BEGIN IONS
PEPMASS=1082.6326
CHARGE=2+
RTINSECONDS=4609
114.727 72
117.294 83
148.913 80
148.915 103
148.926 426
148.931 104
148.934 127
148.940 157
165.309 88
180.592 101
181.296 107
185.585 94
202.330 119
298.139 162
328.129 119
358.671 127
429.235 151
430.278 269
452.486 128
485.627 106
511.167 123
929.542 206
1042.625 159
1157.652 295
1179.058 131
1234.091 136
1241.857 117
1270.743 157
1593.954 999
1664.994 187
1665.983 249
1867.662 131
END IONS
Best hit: DSILAAPLLLDLALLSDLAAR
Conf.: high
Alternatives: nothing close
Explained intensity: 46%; Bond coverage: 8 of 20; Measured neutral mass: 2163.251 Da
What each peak is: [(298.139, "b3-H2O"), (429.235, "b4"), (430.278, "y4"), (929.542, "y9"), (1042.625, "y10"), (1157.652, "y11"), (1270.743, "y12"), (1593.954, "y15"), (1664.994, "y16")]

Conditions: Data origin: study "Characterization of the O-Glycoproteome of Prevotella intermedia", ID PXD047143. The sample under study is from Prevotella intermedia ATCC 25611 = DSM 20706. Experimental condition: strain: ATCC 25611. The protease used was trypsin. MS/MS acquired on Orbitrap Fusion Lumos.